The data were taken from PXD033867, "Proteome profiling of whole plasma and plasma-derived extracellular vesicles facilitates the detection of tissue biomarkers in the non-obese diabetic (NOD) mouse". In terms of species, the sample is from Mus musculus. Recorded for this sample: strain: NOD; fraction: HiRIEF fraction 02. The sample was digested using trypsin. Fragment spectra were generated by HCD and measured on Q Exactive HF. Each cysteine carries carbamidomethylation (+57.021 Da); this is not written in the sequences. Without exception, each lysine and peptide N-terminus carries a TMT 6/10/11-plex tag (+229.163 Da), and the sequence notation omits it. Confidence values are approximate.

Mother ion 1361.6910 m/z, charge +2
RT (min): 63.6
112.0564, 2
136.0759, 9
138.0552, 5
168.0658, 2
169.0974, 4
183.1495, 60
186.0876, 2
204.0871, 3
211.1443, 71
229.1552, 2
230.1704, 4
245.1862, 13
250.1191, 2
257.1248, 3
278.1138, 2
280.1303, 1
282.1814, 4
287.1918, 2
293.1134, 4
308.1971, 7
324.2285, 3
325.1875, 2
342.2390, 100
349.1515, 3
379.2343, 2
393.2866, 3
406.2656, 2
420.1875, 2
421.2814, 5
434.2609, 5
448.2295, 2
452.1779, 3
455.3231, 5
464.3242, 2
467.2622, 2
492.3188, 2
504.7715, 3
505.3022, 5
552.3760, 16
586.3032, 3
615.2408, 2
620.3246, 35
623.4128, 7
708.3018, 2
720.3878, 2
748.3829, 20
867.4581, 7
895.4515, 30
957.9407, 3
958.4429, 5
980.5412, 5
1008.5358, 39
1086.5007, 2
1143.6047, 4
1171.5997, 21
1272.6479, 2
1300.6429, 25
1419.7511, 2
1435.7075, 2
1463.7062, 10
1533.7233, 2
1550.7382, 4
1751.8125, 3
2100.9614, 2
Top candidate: GFADQFLYEYSSNYGQAPLPLL, probability 99%
Mods: only the fixed ones
Elemental formula: C126[13C]4H185N26[15N]O37
Mass error: +5.3 ppm
Share of listed intensity explained: 91%
Source protein: Vitamin D-binding protein (Gc, P21614)
Protein positions: 154-175
Cleavage: one end was not made by the enzyme
Order taken from the database: S12-N13, Y14-Q16
Fragment assignments: immonium Y at 136.08; int(AP) at 169.10; int(PL-CO) at 183.15; int(GQ) at 186.09; int(PL) at 211.14; tag ion at 230.17; y_2 at 245.19; int(NY-CO) at 250.12; int(GQA) at 257.12; int(NY) at 278.11; int(APL) at 282.18; b_1 at 287.19; int(YE) at 293.11; int(PLP) at 308.20; y_3-H2O at 324.23; y_3 at 342.24; int(YGQ) at 349.15; int(APLP) at 379.23; a_2 at 406.27; int(YGQA) at 420.19; int(PLPL) at 421.28; b_2 at 434.26; int(YSSN) at 452.18; y_4 at 455.32; b_3 at 505.30; y_5 at 552.38; b_4 at 620.32; y_6 at 623.41; a_5 at 720.39; b_5 at 748.38; a_6 at 867.46; b_6 at 895.45; a_7 at 980.54; b_7 at 1008.54; a_8 at 1143.60; b_8 at 1171.60; a_9 at 1272.65; b_9 at 1300.64; a_10 at 1435.71; b_10 at 1463.71; b_11-NH3 at 1533.72; b_11 at 1550.74; b_13 at 1751.81